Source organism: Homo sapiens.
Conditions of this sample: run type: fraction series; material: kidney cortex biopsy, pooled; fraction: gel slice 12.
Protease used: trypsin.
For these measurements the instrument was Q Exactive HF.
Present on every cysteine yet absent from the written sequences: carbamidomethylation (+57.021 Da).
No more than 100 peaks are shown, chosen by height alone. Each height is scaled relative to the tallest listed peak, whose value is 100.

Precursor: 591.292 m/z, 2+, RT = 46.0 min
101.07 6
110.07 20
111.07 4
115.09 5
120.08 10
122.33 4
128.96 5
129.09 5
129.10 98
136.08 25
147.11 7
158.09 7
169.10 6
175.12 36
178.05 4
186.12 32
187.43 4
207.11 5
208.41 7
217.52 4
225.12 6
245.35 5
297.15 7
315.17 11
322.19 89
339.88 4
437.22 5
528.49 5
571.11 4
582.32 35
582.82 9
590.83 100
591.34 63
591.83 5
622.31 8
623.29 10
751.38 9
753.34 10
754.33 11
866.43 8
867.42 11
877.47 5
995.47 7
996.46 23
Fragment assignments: y1 (175.12) | y2 (322.19) | y3 (437.22) | y4 (623.29) | y5 (754.33) | y6 (867.42) | y7 (996.46) | b2 (186.12) | b3 (315.17) | y1-NH3 (158.09) | b2-NH3 (169.10) | b3-H2O (297.15) | immonium F (120.08)
Peptide: GKELMWN[Deamidated]FR, probability 99%
Calculated monoisotopic mass: 1180.5699 Da
Explained intensity: 35%
Cleavages seen: 7 of 8
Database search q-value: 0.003